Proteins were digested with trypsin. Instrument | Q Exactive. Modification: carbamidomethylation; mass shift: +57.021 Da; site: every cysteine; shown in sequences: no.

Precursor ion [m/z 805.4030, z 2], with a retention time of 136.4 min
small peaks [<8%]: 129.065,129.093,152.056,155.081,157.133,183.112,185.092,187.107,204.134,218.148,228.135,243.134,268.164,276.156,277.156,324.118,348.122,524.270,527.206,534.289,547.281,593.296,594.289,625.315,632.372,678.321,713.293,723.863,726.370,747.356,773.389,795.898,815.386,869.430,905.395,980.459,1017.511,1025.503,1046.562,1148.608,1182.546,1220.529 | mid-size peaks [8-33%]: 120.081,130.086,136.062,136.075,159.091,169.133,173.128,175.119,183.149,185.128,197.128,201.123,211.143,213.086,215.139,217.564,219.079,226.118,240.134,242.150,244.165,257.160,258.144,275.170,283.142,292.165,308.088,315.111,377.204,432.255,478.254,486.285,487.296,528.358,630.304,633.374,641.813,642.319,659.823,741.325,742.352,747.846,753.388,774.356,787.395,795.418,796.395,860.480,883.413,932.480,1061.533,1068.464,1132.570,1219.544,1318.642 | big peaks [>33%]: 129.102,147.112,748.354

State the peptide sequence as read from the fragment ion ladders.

With m/z 805.4030 and charge 2+, the precursor has a neutral mass of 1608.791 Da.

y fragments, read from the C-terminus, starting with one water and one proton (19.018):
y1 147.112: +128.094 = K
y2 276.156: +129.044 = E
y3 377.204: +101.048 = T
y4 524.270: +147.066 = F
y5 625.315: +101.045 = T
y7 795.418: +170.103 = a mass that would fit A + V, or G + L/I
y8 932.480: +137.062 = H
y9 1061.533: +129.053 = E
y10 1132.570: +71.037 = A
y11 1318.642: +186.072 = W
Subtract the last y ion from the whole peptide (MH+): 291.16 = a mass that would fit K + Y

b series, N-terminal residue first, counted from a proton (1.007):
b2 292.165: +291.158 = a mass that would fit K + Y
b3 478.254: +186.089 = W
b5 678.321: +200.067 = a mass that would fit A + E
b6 815.386: +137.065 = H

These steps get as far as [291.158 Da]WAEH[170.103 Da]TFTEK, leaving the gaps open.

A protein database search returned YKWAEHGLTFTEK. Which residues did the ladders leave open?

291.158 Da is YK, whose residues add up to 291.158.
170.103 Da is GL, whose residues add up to 170.106.
Total: 1608.794 Da calculated, 1608.791 Da from the precursor.

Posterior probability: 99%
Ion assignments:
ion	m/z
imm F	120.081
y1-H2O	129.102
y1-NH3	130.086
imm Y	136.075
y1	147.112
imm W	159.091
y2-H2O	258.144
y2	276.156
b2	292.165
y3	377.204
b3	478.254
y4	524.270
y5	625.315
y11++	659.823
b5	678.321
y12++	723.863
y7	795.418
p-H2O++	796.395
b6	815.386
y8	932.480
y9	1061.533
y10	1132.570
y11	1318.642